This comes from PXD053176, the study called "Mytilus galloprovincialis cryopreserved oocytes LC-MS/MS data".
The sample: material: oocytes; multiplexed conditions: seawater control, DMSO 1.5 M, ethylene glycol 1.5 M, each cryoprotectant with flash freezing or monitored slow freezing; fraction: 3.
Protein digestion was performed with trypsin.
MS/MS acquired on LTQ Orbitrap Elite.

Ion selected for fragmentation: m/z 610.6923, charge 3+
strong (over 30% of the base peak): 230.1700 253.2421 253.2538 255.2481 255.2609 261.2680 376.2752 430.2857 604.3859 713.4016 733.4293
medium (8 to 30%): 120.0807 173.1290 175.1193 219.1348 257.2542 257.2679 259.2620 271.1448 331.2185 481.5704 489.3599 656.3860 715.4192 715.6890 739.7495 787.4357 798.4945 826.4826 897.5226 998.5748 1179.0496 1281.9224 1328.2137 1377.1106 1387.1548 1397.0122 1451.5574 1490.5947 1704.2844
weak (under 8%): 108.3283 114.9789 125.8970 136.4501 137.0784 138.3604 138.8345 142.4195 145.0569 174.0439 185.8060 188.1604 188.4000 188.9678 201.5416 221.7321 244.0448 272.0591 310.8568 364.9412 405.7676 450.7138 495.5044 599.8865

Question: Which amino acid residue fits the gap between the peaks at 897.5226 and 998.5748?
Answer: The gap equals 101.0522 and corresponds to threonine (T), which has a residue mass of 101.0477.

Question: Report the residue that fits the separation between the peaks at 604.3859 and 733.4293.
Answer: The difference is 129.0434, which corresponds to glutamate (E), residue mass 129.0426.

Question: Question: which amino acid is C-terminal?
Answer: Lysine (K).

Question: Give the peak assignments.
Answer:
tag ion: 230.17
b(1): 331.22
y(1): 376.28
b(2): 430.29
y(2): 489.36
y(3): 604.39
b(4): 656.39
b(5): 713.40
y(4)-H2O: 715.42
y(4): 733.43
a(6): 798.49
b(6): 826.48
b(7): 897.52
b(8): 998.57

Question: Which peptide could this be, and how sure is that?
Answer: [TMT6plex]-TVPEGLATVEDIK[TMT6plex]
Conf.: high, 99%
Competing matches: none

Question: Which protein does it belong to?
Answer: Pre-mRNA-processing factor 19 (MGAL_10B061151, A0A8B6DEU6), residues 196 to 208.

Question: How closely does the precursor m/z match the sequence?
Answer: Against the calculated m/z of 610.6923, the error is -0.1 ppm.